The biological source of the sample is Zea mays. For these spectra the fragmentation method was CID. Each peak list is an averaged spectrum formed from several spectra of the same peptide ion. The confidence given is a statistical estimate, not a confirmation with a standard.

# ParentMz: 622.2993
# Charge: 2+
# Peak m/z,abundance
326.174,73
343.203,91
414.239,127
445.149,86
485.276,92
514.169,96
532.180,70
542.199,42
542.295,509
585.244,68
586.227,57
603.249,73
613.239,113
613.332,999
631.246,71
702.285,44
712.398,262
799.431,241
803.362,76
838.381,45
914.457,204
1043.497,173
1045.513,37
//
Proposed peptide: AEEDSVAGAAPAR
Match probability: 99%
Mods: none
Matched intensity: 91%
Order not shown by the fragments: A1-E2, P11-R13
Annotation: 343.203: y(3) | 414.239: y(4) | 485.276: y(5) | 542.295: y(6) | 613.332: y(7) | 712.398: y(8) | 799.431: y(9) | 914.457: y(10) | 1043.497: y(11) | 445.149: b(4) | 532.180: b(5) | 631.246: b(6) | 702.285: b(7) | 326.174: y(3)-NH3 | 514.169: b(5)-H2O | 613.239: b(6)-H2O | 603.249: a(6)